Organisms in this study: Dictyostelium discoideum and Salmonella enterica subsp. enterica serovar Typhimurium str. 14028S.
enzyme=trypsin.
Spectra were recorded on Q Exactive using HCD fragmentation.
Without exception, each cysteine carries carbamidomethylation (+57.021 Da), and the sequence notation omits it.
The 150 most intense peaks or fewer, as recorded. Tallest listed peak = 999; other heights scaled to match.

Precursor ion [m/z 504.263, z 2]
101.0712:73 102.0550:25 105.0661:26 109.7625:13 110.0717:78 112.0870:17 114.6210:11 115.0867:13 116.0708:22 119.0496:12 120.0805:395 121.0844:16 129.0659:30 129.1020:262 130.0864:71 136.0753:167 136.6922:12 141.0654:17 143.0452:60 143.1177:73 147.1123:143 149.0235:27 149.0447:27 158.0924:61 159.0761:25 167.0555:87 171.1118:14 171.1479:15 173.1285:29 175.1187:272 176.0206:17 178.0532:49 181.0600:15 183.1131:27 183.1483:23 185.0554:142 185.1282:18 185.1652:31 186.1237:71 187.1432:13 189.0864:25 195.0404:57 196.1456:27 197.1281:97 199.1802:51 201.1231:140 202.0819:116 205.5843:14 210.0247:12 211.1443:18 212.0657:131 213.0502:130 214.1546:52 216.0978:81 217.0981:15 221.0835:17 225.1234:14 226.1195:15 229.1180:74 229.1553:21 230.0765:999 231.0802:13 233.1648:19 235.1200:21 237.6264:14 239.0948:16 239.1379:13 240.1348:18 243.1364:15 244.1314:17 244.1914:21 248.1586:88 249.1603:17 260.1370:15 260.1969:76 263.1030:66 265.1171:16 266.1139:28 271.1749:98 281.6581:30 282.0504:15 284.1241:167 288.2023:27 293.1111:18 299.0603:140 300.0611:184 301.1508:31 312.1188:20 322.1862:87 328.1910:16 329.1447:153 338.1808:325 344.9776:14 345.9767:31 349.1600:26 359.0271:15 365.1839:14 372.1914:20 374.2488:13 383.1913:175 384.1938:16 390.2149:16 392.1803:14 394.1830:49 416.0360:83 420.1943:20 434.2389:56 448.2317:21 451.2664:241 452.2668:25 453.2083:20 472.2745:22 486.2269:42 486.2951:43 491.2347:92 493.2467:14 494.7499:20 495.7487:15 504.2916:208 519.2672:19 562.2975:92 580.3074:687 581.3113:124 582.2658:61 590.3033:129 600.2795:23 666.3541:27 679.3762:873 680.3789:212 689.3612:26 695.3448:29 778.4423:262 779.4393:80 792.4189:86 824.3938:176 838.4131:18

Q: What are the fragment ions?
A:
175.1187 y1 +R
288.2023 y2 +L
451.2664 y3 +Y
580.3074 y4 +E
679.3762 y5 +V
778.4423 y6 +V
230.0765 b2 +DN
329.1447 b3 +V
158.0924 y1-NH3
271.1749 y2-NH3
434.2389 y3-NH3
562.2975 y4-H2O
212.0657 b2-H2O
213.0502 b2-NH3
312.1188 b3-NH3
202.0819 a2
301.1508 a3
201.1231 int VE-CO
229.1180 int VE
265.1171 int EY-CO
293.1111 int EY
392.1803 int VEY
102.0550 imm(E)
112.0870 imm(R-NH3)
136.0753 imm(Y)
231.0802 b2 iso1
452.2668 y3 iso1
581.3113 y4 iso1
680.3789 y5 iso1
779.4393 y6 iso1

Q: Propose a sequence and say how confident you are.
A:
- DNVVEYLR [confident]

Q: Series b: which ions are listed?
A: b2 and b3.